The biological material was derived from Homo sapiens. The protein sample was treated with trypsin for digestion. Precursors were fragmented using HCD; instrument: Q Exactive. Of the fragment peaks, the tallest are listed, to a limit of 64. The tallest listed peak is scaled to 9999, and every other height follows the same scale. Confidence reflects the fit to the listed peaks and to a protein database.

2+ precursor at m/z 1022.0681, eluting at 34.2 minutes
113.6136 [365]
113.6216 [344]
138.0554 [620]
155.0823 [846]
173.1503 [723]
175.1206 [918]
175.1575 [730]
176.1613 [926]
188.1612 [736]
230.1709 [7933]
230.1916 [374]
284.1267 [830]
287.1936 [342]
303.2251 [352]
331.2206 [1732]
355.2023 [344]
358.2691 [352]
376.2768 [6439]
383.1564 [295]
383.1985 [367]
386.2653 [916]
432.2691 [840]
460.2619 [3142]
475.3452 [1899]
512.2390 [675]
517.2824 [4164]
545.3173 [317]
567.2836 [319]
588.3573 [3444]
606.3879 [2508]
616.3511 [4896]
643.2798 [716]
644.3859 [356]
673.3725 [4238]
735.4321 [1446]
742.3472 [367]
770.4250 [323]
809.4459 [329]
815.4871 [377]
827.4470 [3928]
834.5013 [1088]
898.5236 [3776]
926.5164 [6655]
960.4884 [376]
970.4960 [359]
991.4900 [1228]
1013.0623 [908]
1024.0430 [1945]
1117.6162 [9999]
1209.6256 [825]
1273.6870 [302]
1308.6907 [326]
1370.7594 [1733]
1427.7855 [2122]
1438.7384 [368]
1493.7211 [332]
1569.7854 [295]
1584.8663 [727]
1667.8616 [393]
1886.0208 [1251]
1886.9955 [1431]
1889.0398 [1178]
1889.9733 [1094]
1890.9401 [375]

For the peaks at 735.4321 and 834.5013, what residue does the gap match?
Measured gap 99.0692 versus residue mass 99.0684: a match to valine (V).

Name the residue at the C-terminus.
The residue is lysine (K).

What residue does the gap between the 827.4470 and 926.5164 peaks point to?
Observed difference: 99.0694. Matching residue: valine (V). Residue mass: 99.0684.

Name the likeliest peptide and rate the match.
(+229.16)-TEGVGPGVPGEVEMVK(+229.16), probability 99%

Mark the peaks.
int(GP) 155.0823; whole tag 230.1709; int(PGE) 284.1267; a1 303.2251; b1 331.2206; y1-H2O 358.2691; y1 376.2768; a2 432.2691; b2 460.2619; y2 475.3452; int(PGEVE) 512.2390; b3 517.2824; a4 588.3573; y3 606.3879; b4 616.3511; int(PGEVEM) 643.2798; b5 673.3725; y4 735.4321; b6 770.4250; b7-H2O 809.4459; b7 827.4470; y5 834.5013; a8 898.5236; b8 926.5164; p-H2O^2 1013.0623; y8 1117.6162; b11 1209.6256; b12 1308.6907; y11 1370.7594; y12 1427.7855; b15 1667.8616

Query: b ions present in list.
b1, b2, b3, b4, b5, b6, b7, b8, b11, b12 and b15.

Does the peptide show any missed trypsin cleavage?
Missed cleavages: none.

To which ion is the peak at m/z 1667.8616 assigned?
The peak at m/z 1667.8616 is assigned to b15, which represents the first 15 residues (TEGVGPGVPGEVEMV), charge 1+.